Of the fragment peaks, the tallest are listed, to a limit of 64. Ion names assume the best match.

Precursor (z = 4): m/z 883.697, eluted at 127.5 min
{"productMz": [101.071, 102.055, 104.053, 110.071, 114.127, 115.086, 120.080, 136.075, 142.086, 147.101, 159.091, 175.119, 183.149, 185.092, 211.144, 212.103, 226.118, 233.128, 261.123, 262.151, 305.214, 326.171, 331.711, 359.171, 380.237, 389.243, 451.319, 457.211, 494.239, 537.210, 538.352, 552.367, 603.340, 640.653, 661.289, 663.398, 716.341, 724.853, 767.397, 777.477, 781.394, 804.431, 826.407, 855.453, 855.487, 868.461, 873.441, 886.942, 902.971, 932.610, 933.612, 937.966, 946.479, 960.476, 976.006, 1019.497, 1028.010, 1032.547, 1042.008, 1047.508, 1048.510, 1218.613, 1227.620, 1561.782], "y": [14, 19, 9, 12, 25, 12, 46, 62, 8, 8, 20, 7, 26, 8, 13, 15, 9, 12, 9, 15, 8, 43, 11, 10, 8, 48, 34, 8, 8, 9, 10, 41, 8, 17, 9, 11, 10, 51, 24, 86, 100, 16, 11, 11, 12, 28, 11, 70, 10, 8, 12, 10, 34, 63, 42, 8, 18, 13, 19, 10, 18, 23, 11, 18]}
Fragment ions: 101.071: immonium Q; 102.055: immonium E; 104.053: immonium M; 120.080: immonium F; 136.075: immonium Y; 183.149: int(LP-CO); 211.144: int(LP); 212.103: int(PN); 226.118: int(PQ); 233.128: int(YP-CO); 261.123: int(YP); 305.214: cleaved tag; 326.171: int(PLD); 331.711: y3-H2O++; 359.171: int(PNF); 380.237: y4-H2O++; 389.243: y4++; 451.319: y1; 457.211: int(PLDM); 552.367: y2; 603.340: b7++; 663.398: y3-NH3; 716.341: b8-NH3++; 724.853: b8++; 777.477: y4; 781.394: b9++; 886.942: b11++; 960.476: b12++; 1042.008: b13++; 1561.782: b9
Proposed sequence: (+304.21)-QRFNLNQY(+79.97)LPNFYPLDMSEPQTK(+304.21)
Confidence in the match: 90%
Mods: a TMTpro tag on the N-terminus, phosphorylation on Y8 and a TMTpro tag on K23 | Formula: C145[13C]14H242N35[15N]4O47PS | Intensity explained: 64% | Bonds covered: 9 of 22 | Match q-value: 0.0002 | Species: Homo sapiens | Measured neutral mass: 3530.759 Da | Order not shown by the fragments: Q1-Q7, P10-N11, P14-E19, P20-Q21

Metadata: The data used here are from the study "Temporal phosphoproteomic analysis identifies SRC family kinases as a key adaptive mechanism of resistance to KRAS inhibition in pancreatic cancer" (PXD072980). Sample: Homo sapiens. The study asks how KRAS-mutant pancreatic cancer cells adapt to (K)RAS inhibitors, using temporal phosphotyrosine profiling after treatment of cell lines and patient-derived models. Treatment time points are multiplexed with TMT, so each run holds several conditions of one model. Sample details: strain: Panc 04.03; material: pancreatic cancer cells. Peptides were generated by digestion with trypsin. Acquisition details: instrument Orbitrap Exploris 480, fragmentation HCD.